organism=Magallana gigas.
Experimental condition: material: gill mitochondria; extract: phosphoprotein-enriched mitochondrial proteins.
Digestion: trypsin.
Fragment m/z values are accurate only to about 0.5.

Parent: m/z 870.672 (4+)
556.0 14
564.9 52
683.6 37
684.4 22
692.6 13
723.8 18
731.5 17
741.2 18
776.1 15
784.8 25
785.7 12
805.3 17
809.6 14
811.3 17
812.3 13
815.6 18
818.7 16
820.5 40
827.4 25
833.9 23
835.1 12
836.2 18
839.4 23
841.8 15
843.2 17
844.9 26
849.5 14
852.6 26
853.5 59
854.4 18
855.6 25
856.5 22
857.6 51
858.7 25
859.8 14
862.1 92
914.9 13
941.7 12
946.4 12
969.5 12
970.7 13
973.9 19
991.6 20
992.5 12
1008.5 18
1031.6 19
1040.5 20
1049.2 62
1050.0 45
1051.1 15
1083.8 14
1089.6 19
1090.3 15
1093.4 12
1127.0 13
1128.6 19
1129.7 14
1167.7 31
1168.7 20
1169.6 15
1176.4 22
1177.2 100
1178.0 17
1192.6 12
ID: LATEQSEEQVLHMEDLQDPGTPTGPPLEYVR
Assignment confidence: toss-up
Marked peaks:
564.9  y10^2
683.6  b12^2
991.6  b17^2
1031.6  y9
1049.2  b18^2
1128.6  y10
1129.7  y10+i
1167.7  b21-H2O^2